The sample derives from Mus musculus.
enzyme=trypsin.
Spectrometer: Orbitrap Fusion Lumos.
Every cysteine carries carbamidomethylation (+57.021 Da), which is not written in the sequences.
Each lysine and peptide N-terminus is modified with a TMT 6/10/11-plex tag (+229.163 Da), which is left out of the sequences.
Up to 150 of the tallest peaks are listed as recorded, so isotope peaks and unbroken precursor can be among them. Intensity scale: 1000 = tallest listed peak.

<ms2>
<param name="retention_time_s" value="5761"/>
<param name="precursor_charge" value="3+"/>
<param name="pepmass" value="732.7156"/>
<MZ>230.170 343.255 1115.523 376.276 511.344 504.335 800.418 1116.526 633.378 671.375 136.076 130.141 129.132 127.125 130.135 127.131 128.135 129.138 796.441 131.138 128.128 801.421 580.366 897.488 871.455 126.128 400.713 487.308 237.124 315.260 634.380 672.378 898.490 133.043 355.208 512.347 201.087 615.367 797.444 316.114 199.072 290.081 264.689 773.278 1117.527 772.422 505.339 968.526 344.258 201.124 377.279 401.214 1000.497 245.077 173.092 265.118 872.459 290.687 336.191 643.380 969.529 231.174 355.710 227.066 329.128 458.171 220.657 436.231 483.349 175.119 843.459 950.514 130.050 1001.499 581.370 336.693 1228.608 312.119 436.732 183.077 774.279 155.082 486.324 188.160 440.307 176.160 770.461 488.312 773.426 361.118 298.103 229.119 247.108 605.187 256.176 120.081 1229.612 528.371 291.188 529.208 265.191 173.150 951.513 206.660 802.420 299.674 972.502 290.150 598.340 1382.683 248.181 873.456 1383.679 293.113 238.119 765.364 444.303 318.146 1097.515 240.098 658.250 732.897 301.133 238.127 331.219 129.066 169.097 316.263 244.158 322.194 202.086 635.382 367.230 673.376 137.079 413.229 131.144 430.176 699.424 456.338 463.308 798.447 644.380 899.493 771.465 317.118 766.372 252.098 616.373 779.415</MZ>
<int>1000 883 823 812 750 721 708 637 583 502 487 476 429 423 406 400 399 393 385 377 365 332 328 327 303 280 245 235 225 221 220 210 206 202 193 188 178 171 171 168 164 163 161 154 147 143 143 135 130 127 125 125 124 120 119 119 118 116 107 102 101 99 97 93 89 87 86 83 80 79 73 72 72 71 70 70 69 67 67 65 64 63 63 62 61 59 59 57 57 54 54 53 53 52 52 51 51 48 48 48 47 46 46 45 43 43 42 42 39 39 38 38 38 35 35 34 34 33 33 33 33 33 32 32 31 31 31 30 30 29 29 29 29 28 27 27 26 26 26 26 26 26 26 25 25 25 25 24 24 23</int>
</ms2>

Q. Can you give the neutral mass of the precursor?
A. The neutral mass is 2195.125 Da, from (m/z − 1.00728) × 3.

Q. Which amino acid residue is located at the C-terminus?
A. K, that is, lysine.

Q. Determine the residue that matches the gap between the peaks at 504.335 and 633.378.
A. Taking the difference yields 129.043, in agreement with glutamate (E), residue mass 129.043.

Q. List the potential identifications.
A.
- LPACEAEDLATYEQK	high, 99%

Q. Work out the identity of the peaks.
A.
* 376.276 = y1+
* 504.335 = y2+
* 633.378 = y3+
* 796.441 = y4+
* 897.488 = y5+
* 968.526 = y6+
* 343.255 = b1+
* 440.307 = b2+
* 511.344 = b3+
* 671.375 = b4+
* 800.418 = b5+
* 871.455 = b6+
* 1000.497 = b7+
* 1115.523 = b8+
* 1228.608 = b9+
* 486.324 = y2-H2O+
* 487.308 = y2-NH3+
* 244.158 = y2-NH3++
* 615.367 = y3-H2O+
* 779.415 = y4-NH3+
* 950.514 = y6-H2O+
* 1097.515 = b8-H2O+
* 1382.683 = b11-H2O+
* 315.260 = a1+
* 483.349 = a3+
* 643.380 = a4+
* 772.422 = a5+
* 843.459 = a6+
* 972.502 = a7+
* 155.082 = AT-H2O internal
* 169.097 = PA internal
* 173.092 = AT internal
* 183.077 = EA-H2O internal
* 201.087 = EA internal
* 201.124 = DL-CO internal
* 227.066 = ED-H2O internal
* 229.119 = DL internal
* 237.124 = TY-CO internal
* 245.077 = ED internal
* 247.108 = TY-H2O internal
* 265.118 = TY internal
* 290.081 = CE internal
* 293.113 = YE internal
* 298.103 = AED-H2O internal
* 316.114 = AED internal
* 329.128 = PAC internal
* 361.118 = ACE internal
* 458.171 = PACE internal
* 529.208 = PACEA internal
* 658.250 = PACEAE internal
* 133.043 = imm. C(cam)
* 136.076 = imm. Y
* 230.170 = cleaved tag
* 126.128 = tag reporter
* 127.125 = tag reporter
* 127.131 = tag reporter
* 128.128 = tag reporter
* 128.135 = tag reporter
* 129.132 = tag reporter
* 129.138 = tag reporter
* 130.135 = tag reporter
* 130.141 = tag reporter
* 131.138 = tag reporter
* 131.144 = tag reporter
* 137.079 = imm. Y 13C
* 231.174 = cleaved tag 13C
* 238.127 = TY-CO internal 13C
* 316.263 = a1+ 13C
* 317.118 = AED internal 13C
* 344.258 = b1+ 13C
* 377.279 = y1+ 13C
* 488.312 = y2-NH3+ 13C
* 505.339 = y2+ 13C
* 512.347 = b3+ 13C
* 616.373 = y3-H2O+ 13C
* 634.380 = y3+ 13C
* 635.382 = y3+ 13C2
* 644.380 = a4+ 13C
* 672.378 = b4+ 13C
* 673.376 = b4+ 13C2
* 773.426 = a5+ 13C
* 797.444 = y4+ 13C
* 798.447 = y4+ 13C2
* 801.421 = b5+ 13C
* 802.420 = b5+ 13C2
* 872.459 = b6+ 13C
* 873.456 = b6+ 13C2
* 898.490 = y5+ 13C
* 899.493 = y5+ 13C2
* 951.513 = y6-H2O+ 13C
* 969.529 = y6+ 13C
* 1001.499 = b7+ 13C
* 1116.526 = b8+ 13C
* 1117.527 = b8+ 13C2
* 1229.612 = b9+ 13C
* 1383.679 = b11-H2O+ 13C

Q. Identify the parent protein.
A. Small ribosomal subunit protein mS27 (Mrps27, Q8BK72), residues 365 to 379.